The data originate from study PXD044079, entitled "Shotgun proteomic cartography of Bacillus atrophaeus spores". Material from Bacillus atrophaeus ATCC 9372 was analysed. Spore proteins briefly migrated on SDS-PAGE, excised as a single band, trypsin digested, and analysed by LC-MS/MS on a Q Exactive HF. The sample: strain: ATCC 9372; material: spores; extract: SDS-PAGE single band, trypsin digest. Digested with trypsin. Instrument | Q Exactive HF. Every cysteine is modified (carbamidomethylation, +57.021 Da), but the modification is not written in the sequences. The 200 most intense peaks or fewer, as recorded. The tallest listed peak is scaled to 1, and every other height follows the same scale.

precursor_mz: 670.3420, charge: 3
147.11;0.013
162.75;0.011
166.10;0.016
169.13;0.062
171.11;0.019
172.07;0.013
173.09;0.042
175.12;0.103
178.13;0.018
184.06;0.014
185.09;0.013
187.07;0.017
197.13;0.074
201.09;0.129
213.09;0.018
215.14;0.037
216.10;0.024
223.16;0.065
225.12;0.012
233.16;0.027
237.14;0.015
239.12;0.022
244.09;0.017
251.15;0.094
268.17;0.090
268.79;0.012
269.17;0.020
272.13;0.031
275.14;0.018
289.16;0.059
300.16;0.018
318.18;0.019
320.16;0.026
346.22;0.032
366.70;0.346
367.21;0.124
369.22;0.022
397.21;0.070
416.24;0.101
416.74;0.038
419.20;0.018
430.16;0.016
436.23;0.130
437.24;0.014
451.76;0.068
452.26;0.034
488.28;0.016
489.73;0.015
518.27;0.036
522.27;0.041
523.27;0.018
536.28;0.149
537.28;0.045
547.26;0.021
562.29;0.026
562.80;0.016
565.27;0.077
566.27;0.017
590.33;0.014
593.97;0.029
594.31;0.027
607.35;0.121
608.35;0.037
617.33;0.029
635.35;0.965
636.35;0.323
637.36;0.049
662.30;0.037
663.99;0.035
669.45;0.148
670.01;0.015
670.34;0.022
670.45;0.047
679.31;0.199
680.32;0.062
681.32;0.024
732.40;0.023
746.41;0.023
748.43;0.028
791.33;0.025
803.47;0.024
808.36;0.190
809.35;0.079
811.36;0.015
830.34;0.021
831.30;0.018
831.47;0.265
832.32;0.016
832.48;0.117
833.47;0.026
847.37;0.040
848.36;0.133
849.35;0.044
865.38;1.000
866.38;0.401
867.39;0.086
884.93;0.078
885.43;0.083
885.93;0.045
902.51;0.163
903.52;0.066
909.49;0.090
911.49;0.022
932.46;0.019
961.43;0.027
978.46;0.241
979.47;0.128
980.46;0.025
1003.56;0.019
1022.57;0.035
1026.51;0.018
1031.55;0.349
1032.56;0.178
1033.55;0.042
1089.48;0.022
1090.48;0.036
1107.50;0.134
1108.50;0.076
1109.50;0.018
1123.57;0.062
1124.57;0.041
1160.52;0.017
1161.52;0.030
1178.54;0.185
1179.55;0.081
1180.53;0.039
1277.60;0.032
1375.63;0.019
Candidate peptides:
1. HILGDVPVAELGENEFNR - almost certain, 99%
Modified residues: none | Chemical formula: C88H137N25O29 | Calculated mass: 2008.0014 Da | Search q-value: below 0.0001 | Taxon: Bacillus atrophaeus | Observed mass: 2008.004 Da | Order taken from the database: H1-I2, L3-D5
Ion assignments: [(169.13, "int. VP-CO"), (171.11, "int. LG"), (173.09, "int. AE-CO"), (175.12, "y1"), (187.07, "int. GE"), (197.13, "int. VP"), (201.09, "int. AE"), (216.10, "int. EN-CO"), (223.16, "a2"), (244.09, "int. EN"), (251.15, "b2"), (268.17, "int. PVA"), (269.17, "int. PVA isotope"), (272.13, "y2-NH3"), (289.16, "y2"), (300.16, "int. VAE"), (318.18, "b6++"), (346.22, "b3-H2O"), (366.70, "b7++"), (367.21, "b7++ isotope"), (397.21, "int. PVAE"), (416.24, "b8++"), (416.74, "b8++ isotope"), (419.20, "y3-NH3"), (430.16, "int. GENE"), (436.23, "y3"), (437.24, "y3 isotope"), (451.76, "b9++"), (452.26, "b9++ isotope"), (518.27, "b5-H2O"), (536.28, "b5"), (537.28, "b5 isotope"), (547.26, "y4-H2O"), (565.27, "y4"), (566.27, "y4 isotope"), (607.35, "a6"), (608.35, "a6 isotope"), (617.33, "b6-H2O"), (635.35, "b6"), (636.35, "b6 isotope"), (637.36, "b6 2nd isotope"), (670.34, "p+++"), (679.31, "y5"), (680.32, "y5 isotope"), (681.32, "y5 2nd isotope"), (732.40, "b7"), (791.33, "y6-NH3"), (808.36, "y6"), (809.35, "y6 isotope"), (831.47, "b8"), (832.48, "b8 isotope"), (847.37, "y7-H2O"), (848.36, "y7-NH3"), (849.35, "y7-NH3 isotope"), (865.38, "y7"), (866.38, "y7 isotope"), (867.39, "y7 2nd isotope"), (902.51, "b9"), (903.52, "b9 isotope"), (961.43, "y8-NH3"), (978.46, "y8"), (979.47, "y8 isotope"), (1003.56, "a10"), (1031.55, "b10"), (1032.56, "b10 isotope"), (1090.48, "y9-NH3"), (1107.50, "y9"), (1108.50, "y9 isotope"), (1109.50, "y9 2nd isotope"), (1160.52, "y10-H2O"), (1161.52, "y10-NH3"), (1178.54, "y10"), (1179.55, "y10 isotope"), (1277.60, "y11")]